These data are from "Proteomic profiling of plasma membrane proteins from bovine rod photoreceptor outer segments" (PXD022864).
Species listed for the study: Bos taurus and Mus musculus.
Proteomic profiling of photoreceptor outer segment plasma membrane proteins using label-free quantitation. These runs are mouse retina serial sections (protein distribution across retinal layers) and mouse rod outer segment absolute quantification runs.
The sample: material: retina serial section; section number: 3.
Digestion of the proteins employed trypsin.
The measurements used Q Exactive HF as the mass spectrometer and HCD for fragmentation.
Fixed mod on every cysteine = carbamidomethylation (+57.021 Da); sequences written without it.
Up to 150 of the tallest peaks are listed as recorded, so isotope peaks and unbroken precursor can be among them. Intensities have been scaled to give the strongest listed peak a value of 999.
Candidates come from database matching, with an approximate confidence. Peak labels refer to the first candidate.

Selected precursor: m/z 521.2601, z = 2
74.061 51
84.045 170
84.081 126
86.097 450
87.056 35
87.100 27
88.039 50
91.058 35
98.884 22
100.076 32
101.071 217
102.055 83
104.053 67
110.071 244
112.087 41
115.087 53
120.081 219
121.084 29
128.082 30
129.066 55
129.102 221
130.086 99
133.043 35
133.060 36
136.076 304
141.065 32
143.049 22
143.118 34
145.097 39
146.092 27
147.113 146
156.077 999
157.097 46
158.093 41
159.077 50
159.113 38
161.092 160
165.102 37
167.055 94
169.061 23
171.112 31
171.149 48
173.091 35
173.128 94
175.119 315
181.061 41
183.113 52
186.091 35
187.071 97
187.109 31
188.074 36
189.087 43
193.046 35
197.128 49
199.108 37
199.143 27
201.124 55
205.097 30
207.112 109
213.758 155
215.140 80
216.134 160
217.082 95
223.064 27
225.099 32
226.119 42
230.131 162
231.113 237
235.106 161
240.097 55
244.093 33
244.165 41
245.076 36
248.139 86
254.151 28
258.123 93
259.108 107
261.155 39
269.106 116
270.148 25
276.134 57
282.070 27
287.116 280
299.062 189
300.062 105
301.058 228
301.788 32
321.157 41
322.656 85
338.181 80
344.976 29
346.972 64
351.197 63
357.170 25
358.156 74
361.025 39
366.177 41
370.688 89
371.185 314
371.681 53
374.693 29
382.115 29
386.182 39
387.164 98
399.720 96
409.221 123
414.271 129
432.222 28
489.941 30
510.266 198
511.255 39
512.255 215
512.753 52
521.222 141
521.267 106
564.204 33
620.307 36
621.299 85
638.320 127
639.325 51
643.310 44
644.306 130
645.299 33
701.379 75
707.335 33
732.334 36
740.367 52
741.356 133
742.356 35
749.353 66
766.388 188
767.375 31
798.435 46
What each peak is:
y1 +R: 175.119
y2 +Y: 338.181
y3 +A: 409.221
y4 +T: 510.266
y5 +Q: 638.320
y6 +Q: 766.388
b2 +QF: 276.134
y1-NH3: 158.093
y2-NH3: 321.157
y5-H2O: 620.307
y5-NH3: 621.299
y6-NH3: 749.353
y6-H2O++: 374.693
b2-H2O: 258.123
b2-NH3: 259.108
b3-H2O: 386.182
b3-NH3: 387.164
a1: 101.071
a2: 248.139
precursor-H2O++: 512.255
immonium T: 74.061
immonium Q-NH3: 84.045
immonium R-NH3: 112.087
immonium F: 120.081
immonium Y: 136.076
immonium F isotope: 121.084
precursor-H2O++ isotope: 512.753
y5 isotope: 639.325
Possible identities:
  QFQQTAYR - 99%
Mods: none
Chemical formula: C46H68N14O14
Mass error: +1.6 ppm
Matched intensity: 26%
Cleavages seen: 6 of 7
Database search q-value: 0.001
Source protein: Ras-specific guanine nucleotide-releasing factor 2 (Rasgrf2, P70392)
Neutral mass: 1040.506 Da
Residues whose order the peaks leave open: Q1-F2